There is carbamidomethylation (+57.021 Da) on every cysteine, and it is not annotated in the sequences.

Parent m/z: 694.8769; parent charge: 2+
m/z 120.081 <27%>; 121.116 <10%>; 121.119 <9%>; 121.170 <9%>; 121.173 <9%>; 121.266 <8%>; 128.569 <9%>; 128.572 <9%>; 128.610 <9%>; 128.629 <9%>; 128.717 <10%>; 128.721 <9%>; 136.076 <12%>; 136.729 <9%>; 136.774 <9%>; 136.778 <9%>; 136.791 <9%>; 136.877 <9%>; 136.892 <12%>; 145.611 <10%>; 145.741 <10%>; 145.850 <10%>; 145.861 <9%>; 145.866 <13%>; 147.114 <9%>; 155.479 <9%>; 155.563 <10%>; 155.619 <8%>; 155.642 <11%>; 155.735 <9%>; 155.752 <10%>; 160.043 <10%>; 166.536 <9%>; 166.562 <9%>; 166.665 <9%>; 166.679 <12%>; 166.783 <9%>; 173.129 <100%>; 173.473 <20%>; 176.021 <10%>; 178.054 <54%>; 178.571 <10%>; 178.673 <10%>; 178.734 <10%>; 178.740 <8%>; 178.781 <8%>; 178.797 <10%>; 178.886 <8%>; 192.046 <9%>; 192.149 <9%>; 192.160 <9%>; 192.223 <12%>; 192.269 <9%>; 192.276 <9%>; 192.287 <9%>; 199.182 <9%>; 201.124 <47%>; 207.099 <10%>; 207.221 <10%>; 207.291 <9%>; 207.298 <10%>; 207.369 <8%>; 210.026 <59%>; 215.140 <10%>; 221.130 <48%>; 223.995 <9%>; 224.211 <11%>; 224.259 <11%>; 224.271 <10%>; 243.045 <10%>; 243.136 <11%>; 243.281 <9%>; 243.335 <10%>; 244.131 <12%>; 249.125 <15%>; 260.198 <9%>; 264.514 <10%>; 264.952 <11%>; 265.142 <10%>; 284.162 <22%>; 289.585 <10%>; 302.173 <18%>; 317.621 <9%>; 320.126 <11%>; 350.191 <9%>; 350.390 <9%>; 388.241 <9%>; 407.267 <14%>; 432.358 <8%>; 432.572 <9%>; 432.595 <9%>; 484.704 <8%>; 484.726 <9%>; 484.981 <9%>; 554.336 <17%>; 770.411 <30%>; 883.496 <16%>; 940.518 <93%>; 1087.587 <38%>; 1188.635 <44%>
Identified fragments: 147.114 [y1]; 260.198 [y2]; 407.267 [y3]; 554.336 [y4]; 770.411 [y6]; 883.496 [y7]; 940.518 [y8]; 1087.587 [y9]; 1188.635 [y10]; 201.124 [b2]; 302.173 [b3]; 284.162 [b3-18]; 173.129 [a2]; 120.081 [imm. F]
Top candidate: SITFGLTDFFIK [near certain, 99%]
Chemical formula: C68H101N13O18; Share of listed intensity explained: 33%; Protein match: Glycine cleavage system H protein (gcvH, Q1Q7G8); Measured neutral mass: 1387.739 Da; Residues whose order the peaks leave open: S1-I2, T7-D8

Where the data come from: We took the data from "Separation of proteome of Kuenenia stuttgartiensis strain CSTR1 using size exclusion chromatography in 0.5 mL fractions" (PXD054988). Sample: Candidatus Kuenenia stuttgartensis. Recorded for this sample: run type: fraction series; strain: CSTR1; material: cell extract; extract: size exclusion fraction F3 (0.5 mL); fraction: F3. Digested with trypsin. Acquisition: HCD on Orbitrap Fusion.